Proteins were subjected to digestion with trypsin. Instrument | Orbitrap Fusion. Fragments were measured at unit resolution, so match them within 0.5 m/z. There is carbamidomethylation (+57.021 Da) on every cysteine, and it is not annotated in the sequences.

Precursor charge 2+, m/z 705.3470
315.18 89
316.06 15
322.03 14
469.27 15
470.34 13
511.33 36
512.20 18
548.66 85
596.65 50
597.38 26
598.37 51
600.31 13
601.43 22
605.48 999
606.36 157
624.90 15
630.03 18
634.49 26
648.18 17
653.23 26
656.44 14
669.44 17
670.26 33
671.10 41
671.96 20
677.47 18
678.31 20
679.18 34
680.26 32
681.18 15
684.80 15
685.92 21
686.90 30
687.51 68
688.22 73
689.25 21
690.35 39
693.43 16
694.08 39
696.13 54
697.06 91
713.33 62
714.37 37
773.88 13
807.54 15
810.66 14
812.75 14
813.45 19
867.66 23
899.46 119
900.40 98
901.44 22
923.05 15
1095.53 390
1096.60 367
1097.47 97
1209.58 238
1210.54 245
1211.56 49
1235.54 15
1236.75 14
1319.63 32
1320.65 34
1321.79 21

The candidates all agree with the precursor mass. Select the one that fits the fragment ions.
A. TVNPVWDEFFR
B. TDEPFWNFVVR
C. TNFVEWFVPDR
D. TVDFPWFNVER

A; TVNPVWDEFFR. Matched ions (b and y): 14 for A, 3 for B, 2 for C and 4 for D.

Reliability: confident
Peak labels: {"315.18": "b3", "469.27": "y3", "511.33": "b5", "548.66": "y8^2", "598.37": "y4", "605.48": "y9^2", "697.06": "prec-NH3^2", "713.33": "y5", "714.37": "y5 iso1", "899.46": "y6", "1095.53": "y8", "1209.58": "y9", "1235.54": "b10"}